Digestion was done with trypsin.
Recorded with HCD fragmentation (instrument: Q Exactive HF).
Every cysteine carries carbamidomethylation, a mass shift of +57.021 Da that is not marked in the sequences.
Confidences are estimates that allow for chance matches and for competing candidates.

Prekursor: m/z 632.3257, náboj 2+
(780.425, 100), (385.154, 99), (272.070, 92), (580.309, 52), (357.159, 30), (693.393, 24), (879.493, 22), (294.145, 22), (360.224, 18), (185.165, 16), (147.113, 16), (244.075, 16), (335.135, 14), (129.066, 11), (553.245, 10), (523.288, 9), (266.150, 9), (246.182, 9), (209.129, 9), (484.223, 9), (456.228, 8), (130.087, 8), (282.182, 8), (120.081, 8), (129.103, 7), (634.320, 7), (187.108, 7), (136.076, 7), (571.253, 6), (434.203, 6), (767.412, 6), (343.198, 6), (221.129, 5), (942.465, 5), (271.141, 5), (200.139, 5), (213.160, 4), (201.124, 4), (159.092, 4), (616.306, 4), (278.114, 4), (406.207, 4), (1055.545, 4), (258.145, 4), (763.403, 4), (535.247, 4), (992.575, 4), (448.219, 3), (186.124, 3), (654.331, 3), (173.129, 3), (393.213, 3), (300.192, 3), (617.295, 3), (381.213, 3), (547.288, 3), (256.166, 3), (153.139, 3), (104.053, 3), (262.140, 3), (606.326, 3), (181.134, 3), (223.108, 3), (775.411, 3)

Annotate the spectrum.
m/z 129.103: y1-H2O+
m/z 130.087: y1-NH3+
m/z 136.076: imm. Y
m/z 147.113: y1+
m/z 173.129: int. SL-CO
m/z 185.165: int. LV-CO
m/z 187.108: int. VS
m/z 201.124: int. SL
m/z 213.160: int. LV
m/z 244.075: a2+
m/z 246.182: y2+
m/z 258.145: int. SLG
m/z 272.070: b2+
m/z 278.114: int. YN
m/z 282.182: int. LVS-H2O
m/z 300.192: int. LVS
m/z 335.135: int. GYN
m/z 343.198: y3-NH3+
m/z 357.159: a3+
m/z 360.224: y3+
m/z 385.154: b3+
m/z 434.203: int. GYNV
m/z 448.219: int. LGYN
m/z 456.228: a4+
m/z 484.223: b4+
m/z 523.288: y4+
m/z 553.245: b5-H2O+
m/z 571.253: b5+
m/z 580.309: y5+
m/z 693.393: y6+
m/z 763.403: y7-NH3+
m/z 780.425: y7+
m/z 879.493: y8+
m/z 992.575: y9+

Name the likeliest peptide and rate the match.
[-17.0265]-QCLVSLGYNVK
Certainty: 0.99

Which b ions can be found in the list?
b2, b3, b4 and b5.

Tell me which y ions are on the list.
y1, y2, y3, y4, y5, y6, y7, y8 and y9.